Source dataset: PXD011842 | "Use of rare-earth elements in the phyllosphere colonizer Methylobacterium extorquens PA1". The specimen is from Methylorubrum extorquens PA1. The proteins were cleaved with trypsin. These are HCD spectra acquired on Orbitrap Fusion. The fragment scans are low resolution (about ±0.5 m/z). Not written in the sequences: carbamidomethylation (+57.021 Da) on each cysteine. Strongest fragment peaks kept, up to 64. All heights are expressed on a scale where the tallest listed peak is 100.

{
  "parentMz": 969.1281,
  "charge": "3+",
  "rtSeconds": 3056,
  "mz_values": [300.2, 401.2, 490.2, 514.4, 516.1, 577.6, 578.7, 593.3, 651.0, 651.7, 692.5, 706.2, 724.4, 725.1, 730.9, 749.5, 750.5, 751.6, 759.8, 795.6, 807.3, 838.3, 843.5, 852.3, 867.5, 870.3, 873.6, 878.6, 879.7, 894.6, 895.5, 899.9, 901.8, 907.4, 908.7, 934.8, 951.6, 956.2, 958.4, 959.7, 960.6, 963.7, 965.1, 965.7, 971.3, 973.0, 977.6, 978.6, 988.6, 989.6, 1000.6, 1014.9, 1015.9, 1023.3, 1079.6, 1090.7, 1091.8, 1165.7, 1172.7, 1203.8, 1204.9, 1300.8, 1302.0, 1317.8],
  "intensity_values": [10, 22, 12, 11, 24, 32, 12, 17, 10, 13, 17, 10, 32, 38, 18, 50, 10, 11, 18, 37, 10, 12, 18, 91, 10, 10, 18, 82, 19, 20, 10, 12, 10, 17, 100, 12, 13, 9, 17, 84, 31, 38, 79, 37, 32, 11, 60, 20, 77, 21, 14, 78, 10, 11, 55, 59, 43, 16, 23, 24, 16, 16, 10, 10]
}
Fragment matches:
- 300.2: b3
- 577.6: y7
- 578.7: y7 isotope
- 651.0: b11^2+
- 692.5: y8
- 749.5: y9
- 750.5: y9 isotope
- 795.6: b13^2+
- 852.3: b14^2+
- 867.5: y17^2+
- 873.6: b7
- 878.6: y10
- 879.7: y10 isotope
- 908.7: b15^2+
- 956.2: b16-H2O^2+
- 959.7: y19^2+
- 965.1: b16^2+
- 977.6: y11
- 978.6: y11 isotope
- 988.6: b8
- 989.6: b8 isotope
- 1014.9: b17^2+
- 1090.7: y12
- 1091.8: y12 isotope
- 1172.7: b10
- 1203.8: y13
- 1204.9: y13 isotope
- 1300.8: b11
- 1302.0: b11 isotope
Best candidate: LADCQERDPSKCELLLVEGDSAGGSAK
Estimated confidence: confident
Modifications: only the fixed ones; Chemical formula: C118H197N35O46S2; Calculated monoisotopic mass: 2904.3593 Da; Intensity explained: 63%; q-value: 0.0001; From protein: DNA gyrase subunit B (gyrB, A0A2N9ARK0); Position in protein: 419-445; Order not fixed by the main ion series: L1-D3, C4-R7, P9-S10, C12-E13, S21-K27